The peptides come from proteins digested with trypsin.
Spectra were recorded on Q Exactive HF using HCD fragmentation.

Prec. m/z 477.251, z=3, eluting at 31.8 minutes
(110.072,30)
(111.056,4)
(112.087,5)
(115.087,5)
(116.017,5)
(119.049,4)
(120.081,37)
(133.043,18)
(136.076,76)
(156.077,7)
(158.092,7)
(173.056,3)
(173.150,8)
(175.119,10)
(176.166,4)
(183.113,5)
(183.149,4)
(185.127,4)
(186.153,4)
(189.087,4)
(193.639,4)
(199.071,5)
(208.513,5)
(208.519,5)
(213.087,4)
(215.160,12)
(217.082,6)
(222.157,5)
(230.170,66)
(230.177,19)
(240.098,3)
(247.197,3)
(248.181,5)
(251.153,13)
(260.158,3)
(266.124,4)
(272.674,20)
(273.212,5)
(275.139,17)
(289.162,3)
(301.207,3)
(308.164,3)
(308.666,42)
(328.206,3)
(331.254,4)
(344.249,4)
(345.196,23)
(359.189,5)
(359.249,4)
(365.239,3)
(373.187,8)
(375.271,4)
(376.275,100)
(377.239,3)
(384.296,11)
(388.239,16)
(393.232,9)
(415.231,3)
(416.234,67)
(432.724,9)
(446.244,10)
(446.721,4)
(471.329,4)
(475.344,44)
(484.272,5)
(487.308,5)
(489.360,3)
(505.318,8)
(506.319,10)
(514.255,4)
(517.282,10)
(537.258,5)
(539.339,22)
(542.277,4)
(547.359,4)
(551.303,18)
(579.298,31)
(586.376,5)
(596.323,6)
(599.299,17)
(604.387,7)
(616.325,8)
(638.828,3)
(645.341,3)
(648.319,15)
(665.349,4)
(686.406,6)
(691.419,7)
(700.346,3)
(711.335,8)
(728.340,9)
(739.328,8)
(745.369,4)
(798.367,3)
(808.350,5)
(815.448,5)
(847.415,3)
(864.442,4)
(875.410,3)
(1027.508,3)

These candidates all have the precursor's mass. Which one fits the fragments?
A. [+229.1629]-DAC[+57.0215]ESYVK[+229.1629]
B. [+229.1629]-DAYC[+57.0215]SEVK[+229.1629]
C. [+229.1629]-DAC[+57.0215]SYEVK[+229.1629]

B = [+229.1629]-DAYC[+57.0215]SEVK[+229.1629]. b and y ions that find a matching peak: 4 for A, 8 for B and 5 for C.

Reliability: firm
Fragment ions: 376.275 is y1, 475.344 is y2, 604.387 is y3, 691.419 is y4, 345.196 is b1, 416.234 is b2, 579.298 is b3, 739.328 is b4, 359.249 is y1-17, 586.376 is y3-18, 808.350 is b5-18, 388.239 is a2, 551.303 is a3, 711.335 is a4, 133.043 is Imm-C(cam), 136.076 is Imm-Y, 230.170 is tag ion